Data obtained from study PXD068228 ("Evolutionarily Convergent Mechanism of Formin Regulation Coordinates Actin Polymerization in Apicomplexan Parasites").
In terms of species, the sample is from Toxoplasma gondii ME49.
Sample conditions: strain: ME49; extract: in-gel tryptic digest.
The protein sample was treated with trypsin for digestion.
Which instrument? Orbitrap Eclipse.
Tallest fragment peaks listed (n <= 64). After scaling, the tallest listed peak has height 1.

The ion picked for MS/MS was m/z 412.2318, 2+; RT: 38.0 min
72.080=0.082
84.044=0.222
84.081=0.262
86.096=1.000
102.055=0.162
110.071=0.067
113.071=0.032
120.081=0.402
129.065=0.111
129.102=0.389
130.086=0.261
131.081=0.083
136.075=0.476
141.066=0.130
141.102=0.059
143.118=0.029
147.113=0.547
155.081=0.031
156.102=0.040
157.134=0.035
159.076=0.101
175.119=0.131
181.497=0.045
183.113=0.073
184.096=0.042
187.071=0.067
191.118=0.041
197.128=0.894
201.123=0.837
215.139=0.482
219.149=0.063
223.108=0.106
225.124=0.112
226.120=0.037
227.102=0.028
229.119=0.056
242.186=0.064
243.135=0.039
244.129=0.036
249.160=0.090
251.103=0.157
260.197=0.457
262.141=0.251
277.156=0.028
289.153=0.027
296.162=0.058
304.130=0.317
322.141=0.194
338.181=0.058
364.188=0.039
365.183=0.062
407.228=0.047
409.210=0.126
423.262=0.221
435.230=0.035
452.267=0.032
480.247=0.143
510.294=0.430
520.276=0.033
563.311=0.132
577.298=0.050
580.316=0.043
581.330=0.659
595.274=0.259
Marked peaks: [(84.04, "imm. E-H2O"), (84.08, "imm. K-NH3"), (86.10, "imm. L/I"), (102.06, "a1"), (129.10, "y1-H2O"), (130.09, "y1-NH3"), (131.08, "internal AS-CO"), (136.08, "imm. Y"), (141.07, "internal AS-H2O"), (147.11, "y1"), (159.08, "internal AS"), (215.14, "a2"), (223.11, "internal SY-CO"), (225.12, "b2-H2O"), (242.19, "y2-H2O"), (243.14, "b2"), (249.16, "internal YL-CO"), (251.10, "internal SY"), (260.20, "y2"), (277.16, "internal YL"), (296.16, "b3-H2O"), (304.13, "internal ASY-H2O"), (322.14, "internal ASY"), (364.19, "internal SYL"), (423.26, "y3"), (510.29, "y4"), (581.33, "y5")]
Peptide: ELASYLK
Probability: 98%
Chemical formula: C38H62N8O12
Monoisotopic mass: 822.4487 Da
Error: +0.4 ppm
Explained intensity: 61%
Bonds covered: 5 of 6
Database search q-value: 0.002
Species: Toxoplasma gondii
Measured neutral mass: 822.449 Da
Order taken from the database: E1-L2